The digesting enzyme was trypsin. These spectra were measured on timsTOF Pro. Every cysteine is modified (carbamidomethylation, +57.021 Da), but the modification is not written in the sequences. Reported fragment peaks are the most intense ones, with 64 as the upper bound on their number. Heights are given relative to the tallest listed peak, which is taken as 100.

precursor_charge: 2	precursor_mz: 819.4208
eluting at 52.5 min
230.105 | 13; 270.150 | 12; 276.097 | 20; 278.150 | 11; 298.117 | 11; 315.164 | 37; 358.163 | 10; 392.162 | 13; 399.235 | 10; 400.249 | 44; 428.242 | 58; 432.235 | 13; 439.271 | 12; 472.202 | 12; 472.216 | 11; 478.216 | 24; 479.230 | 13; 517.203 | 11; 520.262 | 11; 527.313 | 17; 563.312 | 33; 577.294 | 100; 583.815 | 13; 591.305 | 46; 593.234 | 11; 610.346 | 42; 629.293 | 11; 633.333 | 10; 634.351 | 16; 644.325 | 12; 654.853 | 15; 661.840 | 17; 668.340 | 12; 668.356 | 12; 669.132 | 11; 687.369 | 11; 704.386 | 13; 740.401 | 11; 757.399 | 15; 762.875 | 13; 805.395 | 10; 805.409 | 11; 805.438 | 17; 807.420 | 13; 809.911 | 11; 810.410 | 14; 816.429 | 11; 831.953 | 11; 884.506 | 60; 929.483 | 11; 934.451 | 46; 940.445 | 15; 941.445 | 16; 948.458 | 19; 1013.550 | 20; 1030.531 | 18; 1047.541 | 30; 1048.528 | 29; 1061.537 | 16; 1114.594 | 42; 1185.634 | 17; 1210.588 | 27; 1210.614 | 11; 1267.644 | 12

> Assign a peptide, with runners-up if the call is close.
LSNIYIEDIPMTTK
Assignment confidence: 99%

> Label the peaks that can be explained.
- 315.16: b3
- 400.25: a4
- 428.24: b4
- 563.31: a5
- 577.29: y5
- 591.31: b5
- 687.37: b6-NH3
- 704.39: b6
- 762.88: y13++
- 805.41: y7
- 810.41: parent-H2O++
- 816.43: b7-NH3
- 934.45: y8
- 948.46: b8
- 1030.53: y9-NH3
- 1047.54: y9
- 1061.54: b9
- 1210.61: y10

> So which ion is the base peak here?
The identity of the m/z 577.294 peak is y5: the last 5 residues (PMTTK), charge 1+.

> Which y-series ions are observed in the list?
y5, y7, y8, y9, y10 and y13.

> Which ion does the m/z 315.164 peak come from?
You are looking at b3 at m/z 315.164, which corresponds to the first 3 residues (LSN), charge 1+.